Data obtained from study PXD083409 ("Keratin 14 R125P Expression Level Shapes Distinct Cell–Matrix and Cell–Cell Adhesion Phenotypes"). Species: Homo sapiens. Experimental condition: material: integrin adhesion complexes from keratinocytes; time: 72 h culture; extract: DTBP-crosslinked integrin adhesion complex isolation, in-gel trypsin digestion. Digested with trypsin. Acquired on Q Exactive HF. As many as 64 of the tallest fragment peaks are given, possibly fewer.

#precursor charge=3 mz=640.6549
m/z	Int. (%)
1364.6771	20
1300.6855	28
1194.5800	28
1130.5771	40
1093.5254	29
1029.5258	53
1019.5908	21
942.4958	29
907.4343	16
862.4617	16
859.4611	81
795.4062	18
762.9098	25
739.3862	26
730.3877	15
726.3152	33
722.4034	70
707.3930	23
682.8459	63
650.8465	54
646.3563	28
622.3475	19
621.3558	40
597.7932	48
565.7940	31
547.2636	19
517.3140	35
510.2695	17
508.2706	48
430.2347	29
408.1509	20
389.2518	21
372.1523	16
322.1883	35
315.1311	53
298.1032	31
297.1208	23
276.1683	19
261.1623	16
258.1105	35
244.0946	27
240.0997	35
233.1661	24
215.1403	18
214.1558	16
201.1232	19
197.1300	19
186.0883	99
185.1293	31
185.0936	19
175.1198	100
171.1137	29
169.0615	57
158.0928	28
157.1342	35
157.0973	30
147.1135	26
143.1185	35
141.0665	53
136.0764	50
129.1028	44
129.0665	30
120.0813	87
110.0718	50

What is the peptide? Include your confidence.
- ANEQLGLTSM(+15.99)HTLWFR (0.99)

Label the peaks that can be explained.
y1 (175.1198), b2 (186.0883), imm(F) (120.0813), y6 (859.4611), y5 (722.4034), y11(2+) (682.8459), b2-17 (169.0615), y11-64(2+) (650.8465), y8-64 (1029.5258), b3 (315.1311), imm(H) (110.0718), y3 (508.2706), y9(2+) (597.7932), y4 (621.3558), y9-64 (1130.5771), y2 (322.1883), int LG-28 (143.1185), int EQ-18 (240.0997), int EQ (258.1105), y9-64(2+) (565.7940), b3-17 (298.1032), y8 (1093.5254), y6(2+) (430.2347), y7-64 (942.4958), int LG (171.1137), y11-64 (1300.6855), y9 (1194.5800), a2 (158.0928), int NE (244.0946), y12(2+) (739.3862), y12-64(2+) (707.3930), b3-18 (297.1208), y11 (1364.6771), y8(2+) (547.2636), int LT-18 (197.1300), int LT (215.1403), int NEQ (372.1523), y12-18(2+) (730.3877)

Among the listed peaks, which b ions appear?
b2 and b3.

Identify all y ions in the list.
y1, y2, y3, y4, y5, y6, y8, y9, y11 and y12.